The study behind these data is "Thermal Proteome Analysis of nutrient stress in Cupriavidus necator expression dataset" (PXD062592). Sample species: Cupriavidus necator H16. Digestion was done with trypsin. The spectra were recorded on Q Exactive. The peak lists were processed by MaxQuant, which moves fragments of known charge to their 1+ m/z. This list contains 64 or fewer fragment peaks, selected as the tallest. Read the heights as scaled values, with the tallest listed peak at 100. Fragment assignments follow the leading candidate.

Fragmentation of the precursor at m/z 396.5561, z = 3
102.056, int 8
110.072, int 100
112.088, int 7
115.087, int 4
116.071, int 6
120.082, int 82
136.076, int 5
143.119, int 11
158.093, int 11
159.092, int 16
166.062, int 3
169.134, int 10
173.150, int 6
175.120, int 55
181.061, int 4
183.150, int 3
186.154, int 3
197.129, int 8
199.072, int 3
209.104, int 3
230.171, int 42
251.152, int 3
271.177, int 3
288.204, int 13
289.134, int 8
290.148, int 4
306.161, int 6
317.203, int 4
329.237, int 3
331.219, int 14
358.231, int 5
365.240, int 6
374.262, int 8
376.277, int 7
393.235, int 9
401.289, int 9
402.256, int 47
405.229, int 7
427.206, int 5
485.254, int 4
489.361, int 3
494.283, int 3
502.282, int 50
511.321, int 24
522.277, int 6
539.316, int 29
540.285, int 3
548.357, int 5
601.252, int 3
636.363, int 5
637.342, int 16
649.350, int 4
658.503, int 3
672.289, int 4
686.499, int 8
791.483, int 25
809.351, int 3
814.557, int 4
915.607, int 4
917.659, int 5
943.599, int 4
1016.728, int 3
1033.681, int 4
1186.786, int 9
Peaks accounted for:
m/z 175.12: y1+ +R
m/z 306.16: y2+ +M
m/z 405.23: y3+ +V
m/z 502.28: y4+ +P
m/z 649.35: y5+ +F
m/z 331.22: b1+ +[TMT6plex]-T
m/z 402.26: b2+ +A
m/z 539.32: b3+ +H
m/z 158.09: y1-NH3+
m/z 289.13: y2-NH3+
m/z 485.25: y4-NH3+
m/z 374.26: a2+
m/z 511.32: a3+
m/z 169.13: internal-PV-CO
m/z 197.13: internal-PV
m/z 209.10: internal-AH
m/z 110.07: imm(H)
m/z 112.09: imm(R-NH3)
m/z 120.08: imm(F)
m/z 230.17: cleaved tag
Top hit: [TMT6plex]-TAHFPVMR
Confidence in the match: 0.99
Chemical formula: C51[13C]4H87N14[15N]O12S
Theoretical neutral mass: 1186.6484 Da
Mass error: -1.6 ppm
Cleavages seen: 7 of 7
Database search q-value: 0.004
Neutral mass: 1186.646 Da
Residues the ladder does not order: none